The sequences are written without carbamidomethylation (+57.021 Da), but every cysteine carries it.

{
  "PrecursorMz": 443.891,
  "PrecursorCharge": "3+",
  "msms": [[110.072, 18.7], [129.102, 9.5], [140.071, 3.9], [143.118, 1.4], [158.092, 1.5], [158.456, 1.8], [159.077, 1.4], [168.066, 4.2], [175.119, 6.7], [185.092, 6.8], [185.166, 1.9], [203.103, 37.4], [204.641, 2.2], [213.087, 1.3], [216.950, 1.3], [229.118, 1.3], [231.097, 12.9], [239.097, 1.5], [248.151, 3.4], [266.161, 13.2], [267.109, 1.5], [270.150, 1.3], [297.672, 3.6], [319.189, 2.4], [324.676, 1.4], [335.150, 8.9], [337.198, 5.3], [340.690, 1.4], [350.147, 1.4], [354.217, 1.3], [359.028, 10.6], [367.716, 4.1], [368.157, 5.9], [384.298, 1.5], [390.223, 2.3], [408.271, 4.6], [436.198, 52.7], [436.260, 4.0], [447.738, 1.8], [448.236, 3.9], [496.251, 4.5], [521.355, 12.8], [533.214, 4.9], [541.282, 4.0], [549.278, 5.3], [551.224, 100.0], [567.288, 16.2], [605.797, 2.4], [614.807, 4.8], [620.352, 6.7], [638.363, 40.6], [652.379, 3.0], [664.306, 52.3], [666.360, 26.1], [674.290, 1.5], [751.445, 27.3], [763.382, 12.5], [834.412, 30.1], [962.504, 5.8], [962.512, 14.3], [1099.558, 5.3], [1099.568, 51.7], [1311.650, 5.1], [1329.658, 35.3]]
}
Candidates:
- TEHKAVLDTCR (99%)
Monoisotopic mass: 1328.6507 Da | Intensity explained: 80% | Species: Escherichia coli | Measured neutral mass: 1328.651 Da | Residues the ladder does not order: none
Peaks accounted for: 175.119: y1; 335.150: y2; 436.198: y3; 551.224: y4; 664.306: y5; 763.382: y6; 834.412: y7; 962.512: y8; 1099.568: y9; 614.807: y10 2+; 231.097: b2; 368.157: b3; 496.251: b4; 567.288: b5; 666.360: b6; 390.223: b7 2+; 447.738: b8 2+; 158.092: y1-NH3; 533.214: y4-H2O; 267.109: y4-H2O 2+; 541.282: y9-H2O 2+; 605.797: y10-H2O 2+; 213.087: b2-H2O; 350.147: b3-H2O; 549.278: b5-H2O; 324.676: b6-H2O 2+; 203.103: a2; 638.363: a6; 1329.658: precursor; 229.118: int(LD); 266.161: int(HK); 337.198: int(HKA); 110.072: Imm-H

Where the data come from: Species of origin: Escherichia coli. Minicells purified and lysed; anti-GFP pull-down of MS2-GFP-bound mRNA-protein complexes; on-bead trypsin digestion, C18 stage tips; nano-UPLC (Easy-nLC1000) 240-min gradient on Q Exactive Plus, HCD; MaxQuant/Perseus analysis. Conditions of this sample: strain: chi1488 (minicell-producing); material: minicells (cell poles); extract: anti-GFP pull-down of MS2-GFP-bound RNA, on-bead tryptic digest. The digest was prepared with trypsin. Instrument | Q Exactive Plus. Multiply charged fragments may be listed at their singly charged m/z, since the data were charge-deconvoluted.